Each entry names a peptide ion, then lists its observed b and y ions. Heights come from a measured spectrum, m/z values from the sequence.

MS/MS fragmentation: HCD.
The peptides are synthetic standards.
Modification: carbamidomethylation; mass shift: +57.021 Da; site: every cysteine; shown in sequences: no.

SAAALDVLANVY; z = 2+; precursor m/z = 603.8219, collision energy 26
159.076 14 b2
182.081 100 y1
230.114 17 b3
281.150 19 y2
301.151 18 b4
395.193 7 y3
414.235 15 b5
529.262 16 b6
579.314 7 y5
628.330 39 b7
741.414 28 b8
812.451 28 b9
926.494 42 b10
1025.563 41 b11

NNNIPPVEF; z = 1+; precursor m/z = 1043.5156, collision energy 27
229.093 7 b2
343.136 10 b3
456.220 5 b4
491.250 3 y4
553.273 1 b5
588.303 100 y5
701.387 2 y6
749.394 1 b7

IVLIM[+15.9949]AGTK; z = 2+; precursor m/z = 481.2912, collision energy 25
147.113 1 y1
213.160 41 b2
248.160 1 y2
305.182 1 y3
318.673 1 y6^2
326.244 5 b3
375.215 12 y7^2
376.219 2 y4
424.749 3 y8^2
439.328 1 b4
523.254 10 y5
636.339 20 y6
714.422 1 b7
749.423 100 y7
848.491 12 y8

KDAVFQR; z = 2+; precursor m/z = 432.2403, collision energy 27
175.119 30 y1
244.129 9 b2
450.246 22 y3
549.314 11 y4
620.352 47 y5
735.378 100 y6

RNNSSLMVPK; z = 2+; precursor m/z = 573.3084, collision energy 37
147.113 24 y1
244.166 100 y2
280.133 1 b5^2
336.675 1 b6^2
343.234 4 y3
385.194 1 b3
402.195 1 b7^2
472.226 1 b4
559.258 10 b5
672.342 48 b6
803.383 74 b7
875.466 37 y8
902.451 37 b8

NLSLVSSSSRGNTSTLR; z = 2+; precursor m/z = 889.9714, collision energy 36
175.119 83 y1
228.134 100 b2
288.203 6 y2
315.166 43 b3
428.250 18 b4
476.283 7 y4
539.784 6 y10^2
577.330 6 y5
732.892 6 y14^2
748.395 23 y7
776.408 9 y15^2

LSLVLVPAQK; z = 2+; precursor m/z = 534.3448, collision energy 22
147.113 3 y1
201.123 18 b2
275.171 1 y2
314.207 23 b3
328.211 1 y6^2
346.208 1 y3
377.745 2 y7^2
413.276 36 b4
434.287 22 y8^2
443.261 54 y4
477.803 2 y9^2
526.360 15 b5
542.330 45 y5
625.428 12 b6
655.414 100 y6
722.481 1 b7
754.482 45 y7
793.518 1 b8
867.566 18 y8
921.577 1 b9
954.598 9 y9

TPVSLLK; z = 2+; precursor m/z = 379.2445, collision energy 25
147.113 100 y1
260.197 46 y2
298.176 15 b3
373.281 11 y3
385.208 35 b4
460.313 51 y4
498.292 39 b5
611.376 8 b6

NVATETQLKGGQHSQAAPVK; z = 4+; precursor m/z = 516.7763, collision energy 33
147.113 97 y1
214.119 98 b2
246.181 11 y2
285.156 17 b3
343.234 100 y3
414.271 20 y4
419.233 25 y8^2
483.604 4 y14^3
485.308 25 y5
511.773 3 y10^2
517.286 53 y15^3
540.283 69 y11^2
560.301 38 y16^3
593.983 66 y17^3
604.331 71 y12^2
613.367 24 y6
617.662 97 y18^3
660.873 46 y13^2
700.399 65 y7
724.902 18 y14^2
775.426 75 y15^2
837.458 16 y8
839.947 49 y16^2
890.471 10 y17^2
1079.559 26 y11
1207.654 16 y12